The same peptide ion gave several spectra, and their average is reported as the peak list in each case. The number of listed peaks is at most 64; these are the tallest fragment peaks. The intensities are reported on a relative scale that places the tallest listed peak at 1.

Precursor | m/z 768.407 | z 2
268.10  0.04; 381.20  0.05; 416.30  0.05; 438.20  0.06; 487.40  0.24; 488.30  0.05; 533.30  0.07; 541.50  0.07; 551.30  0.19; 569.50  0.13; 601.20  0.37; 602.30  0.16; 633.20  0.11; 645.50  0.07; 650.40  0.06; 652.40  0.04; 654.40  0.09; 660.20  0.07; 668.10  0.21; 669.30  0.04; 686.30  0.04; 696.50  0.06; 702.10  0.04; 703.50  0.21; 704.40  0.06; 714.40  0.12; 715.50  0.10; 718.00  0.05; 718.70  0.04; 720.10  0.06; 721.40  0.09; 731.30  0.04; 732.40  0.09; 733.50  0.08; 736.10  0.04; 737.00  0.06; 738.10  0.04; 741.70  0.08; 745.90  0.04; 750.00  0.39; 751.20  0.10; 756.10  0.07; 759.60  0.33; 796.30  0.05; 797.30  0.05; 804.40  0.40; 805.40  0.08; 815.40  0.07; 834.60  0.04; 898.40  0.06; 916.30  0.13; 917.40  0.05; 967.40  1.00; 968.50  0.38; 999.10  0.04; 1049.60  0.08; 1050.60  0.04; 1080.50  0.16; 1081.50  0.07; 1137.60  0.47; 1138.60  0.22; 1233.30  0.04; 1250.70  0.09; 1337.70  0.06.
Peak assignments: 416.30 y3 +QLR | 487.40 y4 +A | 703.50 y6 +TD | 804.40 y7 +T | 967.40 y8 +Y | 1080.50 y9 +I | 1137.60 y10 +G | 1250.70 y11 +L | 1337.70 y12 +S | 718.00 y13²⁺ +P | 732.40 b7 | 1049.60 b10 +TTD | 686.30 y6-NH3 | 268.10 b3-H2O | 381.20 b4-H2O | 438.20 b5-H2O | 551.30 b6-H2O | 714.40 b7-H2O | 815.40 b8-H2O | 916.30 b9-H2O | 569.50 b6 or y10²⁺ | 759.60 precursor-H2O²⁺ | 488.30 y4 isotope | 805.40 y7 isotope | 917.40 b9-H2O isotope | 968.50 y8 isotope | 1050.60 b10 isotope | 1081.50 y9 isotope | 1138.60 y10 isotope
Likeliest peptide: TPSLGIYTTDAQLR
Estimated confidence: confident, 99%
Could also be: none
Calculated mass: 1534.7991 Da; Matched intensity: 62%; Bond coverage: 10 of 13; Taxon: Schizosaccharomyces pombe; Residues whose order the peaks leave open: T9-D10, Q12-R14

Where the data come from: Taxon: Schizosaccharomyces pombe. Spectra were acquired by CID fragmentation. MS2 resolution: low (0.5 m/z tolerance).